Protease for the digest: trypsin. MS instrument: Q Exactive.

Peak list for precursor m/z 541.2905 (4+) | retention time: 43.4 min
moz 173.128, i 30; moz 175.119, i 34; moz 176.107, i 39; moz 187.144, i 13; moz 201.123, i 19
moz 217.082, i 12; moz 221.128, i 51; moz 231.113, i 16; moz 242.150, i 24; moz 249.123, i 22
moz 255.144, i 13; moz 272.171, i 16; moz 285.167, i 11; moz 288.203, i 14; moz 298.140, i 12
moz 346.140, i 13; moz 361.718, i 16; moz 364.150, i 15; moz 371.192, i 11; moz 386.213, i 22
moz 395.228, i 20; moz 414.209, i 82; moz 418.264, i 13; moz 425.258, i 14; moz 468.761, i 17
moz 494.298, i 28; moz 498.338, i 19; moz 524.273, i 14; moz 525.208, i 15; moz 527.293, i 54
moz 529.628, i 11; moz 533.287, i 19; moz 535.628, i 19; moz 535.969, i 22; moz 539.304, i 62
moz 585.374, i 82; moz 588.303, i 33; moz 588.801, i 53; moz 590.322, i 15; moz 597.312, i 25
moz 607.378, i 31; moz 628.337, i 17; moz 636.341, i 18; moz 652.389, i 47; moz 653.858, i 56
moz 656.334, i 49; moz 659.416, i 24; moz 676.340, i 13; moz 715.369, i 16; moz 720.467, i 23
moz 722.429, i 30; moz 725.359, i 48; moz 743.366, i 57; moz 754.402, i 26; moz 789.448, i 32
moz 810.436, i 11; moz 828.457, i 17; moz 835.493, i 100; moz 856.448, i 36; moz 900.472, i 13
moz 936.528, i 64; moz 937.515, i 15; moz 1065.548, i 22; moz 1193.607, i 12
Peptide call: RQELESLLQEFHINHIR
Reliability: 99%
Molecular formula: C95H152N30O28 | Mass error: -2.9 ppm | Explained intensity: 55% | Bonds covered: 15 of 16 | Observed mass: 2161.133 Da | Residues the ladder does not order: R1-Q2
Fragment matches: 173.128 is SL-28 internal, 175.119 is y1, 201.123 is SL internal, 217.082 is ES internal, 242.150 is LQ internal, 255.144 is b4-18^2, 285.167 is b2, 288.203 is y2, 371.192 is QEL internal, 386.213 is a3, 395.228 is y6^2, 414.209 is b3, 425.258 is y3, 468.761 is y7^2, 524.273 is y8-18^2, 527.293 is b4, 533.287 is y8^2, 539.304 is y4, 588.303 is y9-18^2, 588.801 is y9-17^2, 597.312 is y9^2, 628.337 is a5, 652.389 is y5, 653.858 is y10^2, 656.334 is b5, 715.369 is a6, 725.359 is b6-18, 743.366 is b6, 789.448 is y6, 828.457 is a7, 856.448 is b7, 1065.548 is y8, 1193.607 is y9